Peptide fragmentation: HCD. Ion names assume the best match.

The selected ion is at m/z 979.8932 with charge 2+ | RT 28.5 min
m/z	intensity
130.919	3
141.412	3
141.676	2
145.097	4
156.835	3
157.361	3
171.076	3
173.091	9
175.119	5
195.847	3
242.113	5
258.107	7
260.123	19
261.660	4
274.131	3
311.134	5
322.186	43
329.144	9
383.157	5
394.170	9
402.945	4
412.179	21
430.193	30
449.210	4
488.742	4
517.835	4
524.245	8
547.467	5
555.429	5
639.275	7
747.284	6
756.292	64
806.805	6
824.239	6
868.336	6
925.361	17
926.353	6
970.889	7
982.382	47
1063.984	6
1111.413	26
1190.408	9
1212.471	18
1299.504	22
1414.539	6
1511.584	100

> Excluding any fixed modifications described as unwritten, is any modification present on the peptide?
None to report.

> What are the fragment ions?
[(175.12, "y1"), (322.19, "y2"), (524.25, "y4"), (639.28, "y5"), (868.34, "y7"), (925.36, "y8"), (982.38, "y9"), (1212.47, "y11"), (1299.50, "y12"), (1414.54, "y13"), (1511.58, "y14"), (756.29, "y14++"), (173.09, "b2"), (260.12, "b3"), (747.28, "y14-H2O++"), (242.11, "b3-H2O"), (329.14, "b4-H2O"), (430.19, "b5-H2O"), (145.10, "a2"), (970.89, "precursor-H2O++")]

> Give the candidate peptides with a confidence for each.
TASSTPDSTEGGNDDSDFR
Estimated confidence: 0.99

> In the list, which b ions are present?
b2 and b3.

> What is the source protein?
Reticulon-2 (RTN2, O75298), residues 17 to 35.